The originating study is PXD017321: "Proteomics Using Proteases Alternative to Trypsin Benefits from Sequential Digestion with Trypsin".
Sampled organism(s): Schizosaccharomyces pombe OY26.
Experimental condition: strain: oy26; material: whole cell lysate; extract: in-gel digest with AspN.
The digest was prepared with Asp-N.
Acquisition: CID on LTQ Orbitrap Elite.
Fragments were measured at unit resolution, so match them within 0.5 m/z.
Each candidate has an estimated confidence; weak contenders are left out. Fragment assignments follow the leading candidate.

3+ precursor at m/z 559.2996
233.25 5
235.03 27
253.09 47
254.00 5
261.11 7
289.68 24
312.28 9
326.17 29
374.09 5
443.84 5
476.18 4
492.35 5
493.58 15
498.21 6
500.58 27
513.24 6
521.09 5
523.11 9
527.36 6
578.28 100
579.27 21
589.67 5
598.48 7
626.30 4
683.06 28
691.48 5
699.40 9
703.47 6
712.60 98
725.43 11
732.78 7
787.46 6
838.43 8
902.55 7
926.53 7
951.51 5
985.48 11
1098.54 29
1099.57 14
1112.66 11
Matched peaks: y2 +PH 253.09, y5 +PLD 578.28, y5^2 289.68, y6 +L 691.48, y8 +PY 951.51, y8^2 476.18, y11^2 +WKV 683.06, y13^3 +PV 521.09, b3 +DPV 312.28, b4 +W 498.21, b5 +K 626.30, b6 +V 725.43, b8 +PY 985.48, b8^2 493.58, b9 +L 1098.54, b10^2 +P 598.48, b12^2 +LD 712.60, y2-H2O 235.03, b12-H2O^2 703.47, y5 isotope 579.27, b9 isotope 1099.57
Proposed sequence: DPVWKVPYLPLDPH
P(correct): 99%
Precursor mass error: -0.0 ppm; Intensity explained: 74%; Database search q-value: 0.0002; Species: Schizosaccharomyces pombe; Observed mass: 1674.877 Da